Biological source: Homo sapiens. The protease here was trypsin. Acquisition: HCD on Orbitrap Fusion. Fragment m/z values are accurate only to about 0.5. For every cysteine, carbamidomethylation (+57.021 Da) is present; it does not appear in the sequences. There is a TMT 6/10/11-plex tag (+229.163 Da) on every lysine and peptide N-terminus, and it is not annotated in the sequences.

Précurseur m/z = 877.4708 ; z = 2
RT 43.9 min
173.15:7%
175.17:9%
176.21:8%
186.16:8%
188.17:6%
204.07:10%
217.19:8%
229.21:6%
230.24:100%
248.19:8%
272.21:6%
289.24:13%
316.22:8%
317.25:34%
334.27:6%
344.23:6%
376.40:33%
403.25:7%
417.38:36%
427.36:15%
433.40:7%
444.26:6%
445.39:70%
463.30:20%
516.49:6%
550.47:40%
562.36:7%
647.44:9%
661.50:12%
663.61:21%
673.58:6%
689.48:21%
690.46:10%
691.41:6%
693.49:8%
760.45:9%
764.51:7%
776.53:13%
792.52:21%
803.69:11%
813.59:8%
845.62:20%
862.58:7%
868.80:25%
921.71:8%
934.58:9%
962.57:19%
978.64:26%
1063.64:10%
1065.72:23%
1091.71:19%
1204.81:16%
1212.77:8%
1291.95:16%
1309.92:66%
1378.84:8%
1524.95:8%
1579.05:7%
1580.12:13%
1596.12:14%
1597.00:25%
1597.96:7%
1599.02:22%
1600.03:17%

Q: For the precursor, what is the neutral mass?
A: The m/z less the proton mass (1.00728), all multiplied by 2, is 1752.927 Da.

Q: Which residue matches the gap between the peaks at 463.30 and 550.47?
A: The spacing comes out at 87.17. That corresponds to serine (S), residue mass 87.03.

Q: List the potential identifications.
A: SQPFSGEEISSK
Assignment confidence: high

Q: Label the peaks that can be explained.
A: {"445.39": "b2", "1309.92": "y10", "550.47": "y3", "417.38": "a2", "317.25": "b1", "376.40": "y1", "978.64": "y7", "868.80": "precursor-H2O(2+)", "1065.72": "y8", "663.61": "y4", "689.48": "b4", "792.52": "y5", "463.30": "y2", "1091.71": "b8", "962.57": "b7", "1204.81": "b9", "1291.95": "b10", "427.36": "b2-H2O", "776.53": "b5", "289.24": "a1", "661.50": "a4", "690.46": "b4+i", "1063.64": "a8", "934.58": "a7", "1212.77": "y9", "921.71": "y6", "1378.84": "b11"}

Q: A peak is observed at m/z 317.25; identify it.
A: The annotation at m/z 317.25 is b1, which stands for the first residue (S), charge 1+.

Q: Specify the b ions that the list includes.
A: b1, b2, b4, b5, b7, b8, b9, b10 and b11.

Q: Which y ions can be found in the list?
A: y1, y2, y3, y4, y5, y6, y7, y8, y9 and y10.

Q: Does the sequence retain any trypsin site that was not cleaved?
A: No missed cleavages.